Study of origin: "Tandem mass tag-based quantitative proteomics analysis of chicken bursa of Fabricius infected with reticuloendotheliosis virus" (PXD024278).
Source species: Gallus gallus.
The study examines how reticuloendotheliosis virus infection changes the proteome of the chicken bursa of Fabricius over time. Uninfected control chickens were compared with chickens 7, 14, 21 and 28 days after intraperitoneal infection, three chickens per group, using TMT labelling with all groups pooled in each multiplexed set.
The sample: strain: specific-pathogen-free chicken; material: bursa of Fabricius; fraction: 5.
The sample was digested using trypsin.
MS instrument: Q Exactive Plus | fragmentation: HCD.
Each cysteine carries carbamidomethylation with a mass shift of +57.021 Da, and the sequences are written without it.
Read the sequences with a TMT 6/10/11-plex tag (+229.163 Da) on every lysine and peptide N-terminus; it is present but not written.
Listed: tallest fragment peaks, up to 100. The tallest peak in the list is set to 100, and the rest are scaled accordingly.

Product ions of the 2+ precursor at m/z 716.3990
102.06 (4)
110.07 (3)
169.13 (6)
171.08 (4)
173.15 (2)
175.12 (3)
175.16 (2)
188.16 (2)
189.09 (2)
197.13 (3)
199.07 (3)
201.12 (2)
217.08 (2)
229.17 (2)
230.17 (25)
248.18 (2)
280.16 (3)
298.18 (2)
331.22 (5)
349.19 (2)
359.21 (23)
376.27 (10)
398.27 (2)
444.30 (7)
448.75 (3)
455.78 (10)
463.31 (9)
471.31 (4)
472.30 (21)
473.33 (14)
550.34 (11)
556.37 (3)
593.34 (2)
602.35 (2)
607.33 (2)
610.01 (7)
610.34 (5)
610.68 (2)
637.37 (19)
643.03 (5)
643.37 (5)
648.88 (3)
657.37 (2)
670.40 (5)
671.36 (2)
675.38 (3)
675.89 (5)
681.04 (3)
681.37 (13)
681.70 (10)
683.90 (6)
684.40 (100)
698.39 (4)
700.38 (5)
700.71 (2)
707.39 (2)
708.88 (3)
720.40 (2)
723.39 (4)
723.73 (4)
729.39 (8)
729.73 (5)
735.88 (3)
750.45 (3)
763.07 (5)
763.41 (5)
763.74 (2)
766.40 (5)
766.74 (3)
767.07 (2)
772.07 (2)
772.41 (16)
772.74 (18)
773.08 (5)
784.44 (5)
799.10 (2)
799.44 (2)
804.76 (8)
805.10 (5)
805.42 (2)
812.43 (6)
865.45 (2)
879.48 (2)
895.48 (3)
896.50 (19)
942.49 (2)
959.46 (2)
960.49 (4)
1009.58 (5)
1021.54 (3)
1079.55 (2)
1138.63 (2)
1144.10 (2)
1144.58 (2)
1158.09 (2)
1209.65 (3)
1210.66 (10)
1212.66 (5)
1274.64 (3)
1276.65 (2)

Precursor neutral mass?
It comes to 1430.783 Da, via (m/z − 1.00728) × 2.

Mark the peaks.
y1 +K: 376.27
y2 +P: 473.33
y6: 960.49
b1 +E: 359.21
b2 +L: 472.30
b4 +PE: 698.39
b5 +N: 812.43
b6 +M[+15.9949]: 959.46
y3-CH4SO: 556.37
y3-H2O: 602.35
y4-CH4SO: 670.40
y6-CH4SO: 896.50
y6-H2O: 942.49
y7-CH4SO: 1009.58
a1: 331.22
a2: 444.30
a5: 784.44
precursor-CH4SO++: 684.40
precursor-H2O++: 707.39
imm. E: 102.06
tag ion: 230.17

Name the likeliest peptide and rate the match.
ELPENM[+15.9949]PK
Match confidence: 99%